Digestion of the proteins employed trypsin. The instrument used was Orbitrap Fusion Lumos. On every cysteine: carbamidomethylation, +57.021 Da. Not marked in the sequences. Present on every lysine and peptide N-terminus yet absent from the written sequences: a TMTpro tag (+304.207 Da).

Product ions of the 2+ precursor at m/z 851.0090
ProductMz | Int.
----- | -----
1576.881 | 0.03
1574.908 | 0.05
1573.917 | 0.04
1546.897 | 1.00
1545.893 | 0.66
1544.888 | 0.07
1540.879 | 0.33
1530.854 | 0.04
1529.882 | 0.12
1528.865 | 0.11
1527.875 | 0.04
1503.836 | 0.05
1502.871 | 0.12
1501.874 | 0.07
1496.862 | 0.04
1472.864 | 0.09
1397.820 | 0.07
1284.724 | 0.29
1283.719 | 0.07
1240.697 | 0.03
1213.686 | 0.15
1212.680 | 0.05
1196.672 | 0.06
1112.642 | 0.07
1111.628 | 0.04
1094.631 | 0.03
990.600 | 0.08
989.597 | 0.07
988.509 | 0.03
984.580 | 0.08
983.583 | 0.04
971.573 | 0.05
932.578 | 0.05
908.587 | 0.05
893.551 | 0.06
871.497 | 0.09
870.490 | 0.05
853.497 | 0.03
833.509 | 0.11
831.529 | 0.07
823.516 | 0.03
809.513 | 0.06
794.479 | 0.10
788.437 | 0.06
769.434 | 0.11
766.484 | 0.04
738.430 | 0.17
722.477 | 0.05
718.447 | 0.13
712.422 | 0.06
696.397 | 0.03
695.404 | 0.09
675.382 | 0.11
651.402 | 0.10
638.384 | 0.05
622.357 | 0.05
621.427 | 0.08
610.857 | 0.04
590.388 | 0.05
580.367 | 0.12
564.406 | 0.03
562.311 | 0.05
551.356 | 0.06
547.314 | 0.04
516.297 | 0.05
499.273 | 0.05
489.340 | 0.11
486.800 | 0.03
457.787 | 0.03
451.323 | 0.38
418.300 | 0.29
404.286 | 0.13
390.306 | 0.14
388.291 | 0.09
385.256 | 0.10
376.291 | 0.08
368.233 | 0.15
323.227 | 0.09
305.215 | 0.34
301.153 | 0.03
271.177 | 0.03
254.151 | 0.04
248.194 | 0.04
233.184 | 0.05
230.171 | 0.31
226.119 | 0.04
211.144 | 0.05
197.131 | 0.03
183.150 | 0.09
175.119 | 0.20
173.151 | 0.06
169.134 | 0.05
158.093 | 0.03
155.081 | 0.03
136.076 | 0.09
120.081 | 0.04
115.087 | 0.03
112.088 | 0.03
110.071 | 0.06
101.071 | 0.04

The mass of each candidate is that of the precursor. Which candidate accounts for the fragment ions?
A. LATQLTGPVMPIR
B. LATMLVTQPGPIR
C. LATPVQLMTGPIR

A: LATQLTGPVMPIR.

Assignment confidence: high, 99%
Fragment matches: 101.071 Imm-Q | 112.088 Imm-R-NH3 | 158.093 y1-NH3 | 175.119 y1 | 254.151 int GPV | 271.177 y2-NH3 | 301.153 int ATQ | 305.215 intact tag | 368.233 y3-NH3 | 385.256 y3 | 390.306 a1 | 418.300 b1 | 489.340 b2 | 499.273 y4-NH3 | 516.297 y4 | 547.314 y10-H2O++ | 590.388 b3 | 695.404 y6-NH3 | 712.422 y6 | 718.447 b4 | 769.434 y7 | 831.529 b5 | 870.490 y8 | 932.578 b6 | 983.583 y9 | 989.597 b7 | 990.600 b7 isotope | 1111.628 y10 | 1212.680 y11 | 1283.719 y12
Further peaks fit a co-eluting peptide: VFSGVVSTGLK (2+), giving 451.323 y1 | 551.356 b2 | 564.406 y2 | 621.427 y3 | 638.384 b3 | 722.477 y4 | 794.479 b5 | 809.513 y5 | 893.551 b6